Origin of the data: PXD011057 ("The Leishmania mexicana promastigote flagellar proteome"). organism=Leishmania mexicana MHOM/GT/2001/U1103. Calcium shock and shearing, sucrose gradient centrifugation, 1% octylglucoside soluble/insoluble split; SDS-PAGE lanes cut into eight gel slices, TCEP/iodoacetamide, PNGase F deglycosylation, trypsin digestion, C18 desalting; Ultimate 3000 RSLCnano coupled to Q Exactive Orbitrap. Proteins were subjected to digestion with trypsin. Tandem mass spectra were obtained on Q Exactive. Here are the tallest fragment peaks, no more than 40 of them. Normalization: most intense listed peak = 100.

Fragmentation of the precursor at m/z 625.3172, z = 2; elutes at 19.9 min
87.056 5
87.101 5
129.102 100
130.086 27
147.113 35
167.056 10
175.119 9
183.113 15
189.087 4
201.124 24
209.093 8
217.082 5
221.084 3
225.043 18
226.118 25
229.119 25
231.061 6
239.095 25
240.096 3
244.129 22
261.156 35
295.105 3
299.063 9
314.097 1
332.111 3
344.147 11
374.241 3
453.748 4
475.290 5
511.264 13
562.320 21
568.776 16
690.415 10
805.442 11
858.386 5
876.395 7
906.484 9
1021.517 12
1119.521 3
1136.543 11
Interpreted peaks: [(147.113, "y1"), (261.156, "y2"), (374.241, "y3"), (475.290, "y4"), (562.320, "y5"), (690.415, "y6"), (805.442, "y7"), (906.484, "y8"), (453.748, "y8++"), (1021.517, "y9"), (511.264, "y9++"), (1136.543, "y10"), (568.776, "y10++"), (229.119, "b2"), (344.147, "b3"), (876.395, "b8"), (129.102, "y1-H2O"), (130.086, "y1-NH3"), (244.129, "y2-NH3"), (1119.521, "y10-NH3"), (858.386, "b8-H2O"), (201.124, "a2"), (189.087, "internal ST"), (217.082, "internal DT"), (231.061, "internal DD"), (314.097, "internal DDT-H2O"), (332.111, "internal DDT"), (87.056, "imm N")]
Assignment: LDDTDKSTLNK
How sure: confident, 99%
Modified residues: none
Elemental formula: C51H88N14O22
Monoisotopic mass: 1248.6198 Da
Mass error: +0.1 ppm
Explained intensity: 76%
Cleavages seen: 10 of 10
Observed mass: 1248.620 Da